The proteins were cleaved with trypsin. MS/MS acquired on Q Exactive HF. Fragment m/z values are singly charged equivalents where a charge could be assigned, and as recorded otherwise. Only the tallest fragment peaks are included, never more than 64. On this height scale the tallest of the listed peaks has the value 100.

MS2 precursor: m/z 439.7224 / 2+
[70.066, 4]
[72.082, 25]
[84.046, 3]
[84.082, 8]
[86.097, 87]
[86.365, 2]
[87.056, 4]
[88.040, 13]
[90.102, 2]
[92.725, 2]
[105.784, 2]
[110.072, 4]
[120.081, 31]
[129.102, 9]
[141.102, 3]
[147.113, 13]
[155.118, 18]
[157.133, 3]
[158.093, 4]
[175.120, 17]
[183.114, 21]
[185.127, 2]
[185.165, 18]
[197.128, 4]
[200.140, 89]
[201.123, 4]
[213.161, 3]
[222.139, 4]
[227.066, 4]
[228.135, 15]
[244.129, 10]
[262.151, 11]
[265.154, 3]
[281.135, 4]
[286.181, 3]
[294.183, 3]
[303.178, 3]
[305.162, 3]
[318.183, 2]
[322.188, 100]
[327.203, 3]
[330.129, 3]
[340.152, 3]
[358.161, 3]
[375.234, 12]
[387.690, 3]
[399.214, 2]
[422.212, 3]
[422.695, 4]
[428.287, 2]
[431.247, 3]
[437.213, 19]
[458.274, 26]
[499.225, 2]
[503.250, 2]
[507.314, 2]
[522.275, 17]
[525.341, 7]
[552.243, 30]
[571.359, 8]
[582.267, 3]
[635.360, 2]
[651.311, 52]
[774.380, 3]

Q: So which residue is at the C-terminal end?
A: R = arginine.

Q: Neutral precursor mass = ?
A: Applying (m/z − 1.00728) × 2 yields 877.430 Da.

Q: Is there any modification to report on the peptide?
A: No reportable modification.

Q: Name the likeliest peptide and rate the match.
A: NLVDDFR
Estimated confidence: 0.99

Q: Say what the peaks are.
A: [(175.12, "y1"), (322.19, "y2"), (437.21, "y3"), (552.24, "y4"), (651.31, "y5"), (228.14, "b2"), (327.20, "b3"), (158.09, "y1-NH3"), (305.16, "y2-NH3"), (87.06, "a1"), (200.14, "a2"), (185.17, "int(LV-CO)"), (213.16, "int(LV)"), (330.13, "int(VDD)"), (72.08, "imm. V"), (86.10, "imm. L/I"), (88.04, "imm. D"), (120.08, "imm. F")]